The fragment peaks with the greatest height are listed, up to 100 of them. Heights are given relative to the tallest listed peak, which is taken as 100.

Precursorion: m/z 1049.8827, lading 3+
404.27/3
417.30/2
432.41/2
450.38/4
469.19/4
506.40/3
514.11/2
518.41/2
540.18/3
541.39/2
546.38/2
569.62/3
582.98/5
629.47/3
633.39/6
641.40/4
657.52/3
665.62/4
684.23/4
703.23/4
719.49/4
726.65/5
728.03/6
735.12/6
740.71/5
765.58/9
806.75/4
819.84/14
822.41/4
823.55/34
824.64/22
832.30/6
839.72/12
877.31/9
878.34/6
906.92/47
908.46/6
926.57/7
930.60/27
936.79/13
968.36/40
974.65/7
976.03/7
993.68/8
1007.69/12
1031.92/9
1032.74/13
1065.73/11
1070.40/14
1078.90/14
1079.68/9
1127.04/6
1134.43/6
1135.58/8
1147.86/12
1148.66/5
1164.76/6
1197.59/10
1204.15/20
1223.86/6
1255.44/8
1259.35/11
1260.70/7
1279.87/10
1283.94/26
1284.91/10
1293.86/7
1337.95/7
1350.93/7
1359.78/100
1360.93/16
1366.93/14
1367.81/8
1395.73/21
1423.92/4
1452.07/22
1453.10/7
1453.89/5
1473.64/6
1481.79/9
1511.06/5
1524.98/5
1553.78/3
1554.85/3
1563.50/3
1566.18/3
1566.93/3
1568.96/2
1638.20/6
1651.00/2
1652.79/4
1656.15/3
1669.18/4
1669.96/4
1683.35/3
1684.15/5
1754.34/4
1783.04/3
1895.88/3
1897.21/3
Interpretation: FVLAPLTHISSNDDGTISDVELPYIEK(+8)R(+10)
ID confidence: confident
Theoretical neutral mass: 3146.6255 Da
Mass error: +0.3 ppm
Share of listed intensity explained: 33%
Bond coverage: 13 of 27
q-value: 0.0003
Source protein: NADH-dependent flavin oxidoreductase (NWMN_0826, A0A0H3KBS1)
Protein positions: 24-51
Taxon: Staphylococcus aureus
Ion assignments: 432.41 -> y3-18, 450.38 -> y3, 726.65 -> y5, 819.84 -> y14^2+, 823.55 -> y6, 824.64 -> y6 iso1, 877.31 -> y15^2+, 906.92 -> y24^3+, 930.60 -> y25^3+, 936.79 -> y7, 974.65 -> b9-18, 1065.73 -> y8, 1078.90 -> y19^2+, 1147.86 -> y9-17, 1148.66 -> y9-17 iso1, 1164.76 -> y9, 1279.87 -> y10, 1366.93 -> y11, 1367.81 -> y11 iso1, 1395.73 -> b13, 1511.06 -> b14, 1638.20 -> y14

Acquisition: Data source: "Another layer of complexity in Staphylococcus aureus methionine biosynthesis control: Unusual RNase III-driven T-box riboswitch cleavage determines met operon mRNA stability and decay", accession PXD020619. The sample analysed here came from Staphylococcus aureus subsp. aureus str. Newman. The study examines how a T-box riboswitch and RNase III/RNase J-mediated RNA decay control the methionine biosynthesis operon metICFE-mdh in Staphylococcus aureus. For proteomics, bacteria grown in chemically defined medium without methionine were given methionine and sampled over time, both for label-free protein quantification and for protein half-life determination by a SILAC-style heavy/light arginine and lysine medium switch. Experimental condition: strain: Newman; material: cells; medium: chemically defined medium without methionine; treatment: methionine addition after methionine deprivation; dose: 10 mM methionine. Protease: trypsin. Low-resolution MS/MS; allow 0.5 m/z on fragment masses.